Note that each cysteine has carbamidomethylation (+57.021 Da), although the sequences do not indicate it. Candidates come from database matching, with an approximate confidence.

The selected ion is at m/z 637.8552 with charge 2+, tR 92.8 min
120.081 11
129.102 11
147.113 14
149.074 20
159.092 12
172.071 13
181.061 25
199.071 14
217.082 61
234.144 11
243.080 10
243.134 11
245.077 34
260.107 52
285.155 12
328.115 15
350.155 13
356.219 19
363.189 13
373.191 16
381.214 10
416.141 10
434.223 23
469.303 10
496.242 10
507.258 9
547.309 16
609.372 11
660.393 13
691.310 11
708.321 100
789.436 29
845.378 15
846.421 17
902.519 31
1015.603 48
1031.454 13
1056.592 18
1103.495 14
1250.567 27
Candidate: MQLLEIIATDK, probability 99%
Mods: none; Error: +0.5 ppm; Intensity explained: 37%; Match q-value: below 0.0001; Protein: 3-hydroxyacyl-CoA dehydrogenase C-terminal domain-containing protein (g.34300, A0A1B6F8H7); Neutral mass: 1273.696 Da
Explained peaks: 129.102 is y1-H2O, 147.113 is y1, 243.080 is b2-NH3, 260.107 is b2, 356.219 is int LLE, 363.189 is y3, 373.191 is b3, 434.223 is y4, 469.303 is int LLEI, 547.309 is y5, 660.393 is y6, 789.436 is y7, 902.519 is y8, 1015.603 is y9
Apparently also in the isolation window: DEGNIMFAWHPDDFSK (3+), giving 234.144 is y2, 245.077 is b2, 381.214 is y3, 416.141 is b4, 496.242 is y4, 708.321 is y6, 845.378 is y7, 1031.454 is y8

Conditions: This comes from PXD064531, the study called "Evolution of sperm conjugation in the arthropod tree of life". Conditions of this sample: organism: Cuerna striata; material: spermatostyles (pooled from several males); extract: SDS-PAGE gel slice, in-gel tryptic digest; fraction: gel slice 3. The digestion used trypsin. Source instrument: Orbitrap Fusion Lumos.